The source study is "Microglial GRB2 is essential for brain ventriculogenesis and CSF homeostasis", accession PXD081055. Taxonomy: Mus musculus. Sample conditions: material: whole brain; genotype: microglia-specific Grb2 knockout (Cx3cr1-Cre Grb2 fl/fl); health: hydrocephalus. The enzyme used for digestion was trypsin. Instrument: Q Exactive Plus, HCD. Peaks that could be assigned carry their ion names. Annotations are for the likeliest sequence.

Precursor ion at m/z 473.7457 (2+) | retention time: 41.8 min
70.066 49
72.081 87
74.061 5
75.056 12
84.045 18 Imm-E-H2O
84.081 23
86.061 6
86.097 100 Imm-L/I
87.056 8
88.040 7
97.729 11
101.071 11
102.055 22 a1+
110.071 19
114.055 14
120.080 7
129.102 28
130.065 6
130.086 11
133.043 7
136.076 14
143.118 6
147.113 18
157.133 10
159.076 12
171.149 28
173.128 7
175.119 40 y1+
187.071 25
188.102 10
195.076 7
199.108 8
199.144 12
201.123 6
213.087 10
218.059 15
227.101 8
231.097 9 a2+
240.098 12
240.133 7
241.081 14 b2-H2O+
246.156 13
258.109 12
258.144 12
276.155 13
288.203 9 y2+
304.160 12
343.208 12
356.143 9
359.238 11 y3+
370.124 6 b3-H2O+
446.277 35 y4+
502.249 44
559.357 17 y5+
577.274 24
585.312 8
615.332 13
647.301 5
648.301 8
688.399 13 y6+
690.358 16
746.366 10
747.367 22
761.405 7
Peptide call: EEELSALR
Chance of being right: 50%
Alternatives: EEELSAIR - 50%
These differ only by I and L, which have the same mass.